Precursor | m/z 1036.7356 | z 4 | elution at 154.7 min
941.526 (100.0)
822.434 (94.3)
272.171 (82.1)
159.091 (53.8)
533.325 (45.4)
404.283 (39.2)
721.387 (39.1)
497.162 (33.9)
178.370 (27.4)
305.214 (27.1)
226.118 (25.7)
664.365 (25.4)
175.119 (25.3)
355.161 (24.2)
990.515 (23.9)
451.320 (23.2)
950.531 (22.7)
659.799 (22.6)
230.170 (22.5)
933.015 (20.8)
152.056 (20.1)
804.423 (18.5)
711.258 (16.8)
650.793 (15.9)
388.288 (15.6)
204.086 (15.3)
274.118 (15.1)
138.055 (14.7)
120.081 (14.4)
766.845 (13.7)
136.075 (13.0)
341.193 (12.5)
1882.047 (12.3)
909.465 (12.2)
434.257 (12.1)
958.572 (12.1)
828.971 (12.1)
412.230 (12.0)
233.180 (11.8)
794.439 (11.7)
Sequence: [TMTpro]-VEMGTSS[Phospho]QNDVDMSWIPQETLNQINK[TMTpro]AS[Phospho]PR - 0.55; or [TMTpro]-VEMGTSSQNDVDMS[Phospho]WIPQETLNQINK[TMTpro]AS[Phospho]PR - 0.35
Ion assignments, assuming the first:
159.091 → W immonium
175.119 → y1
226.118 → internal PQ
272.171 → y2
274.118 → internal SW
305.214 → cleaved tag
341.193 → y3-H3PO4
355.161 → internal PQE
404.283 → b1
412.230 → y4-H3PO4
533.325 → b2
664.365 → b3
721.387 → b4
794.439 → a5
804.423 → b5-H2O
822.434 → b5
828.971 → y12-H3PO4++
909.465 → b6
941.526 → y14-H3PO4++
958.572 → y6-H3PO4
990.515 → y14++
1882.047 → y14-H3PO4

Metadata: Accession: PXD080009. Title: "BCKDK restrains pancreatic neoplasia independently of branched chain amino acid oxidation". Sample origin: Mus musculus. Proteolysis: trypsin. Peptides were fragmented with HCD and the spectra were recorded on Orbitrap Fusion Lumos.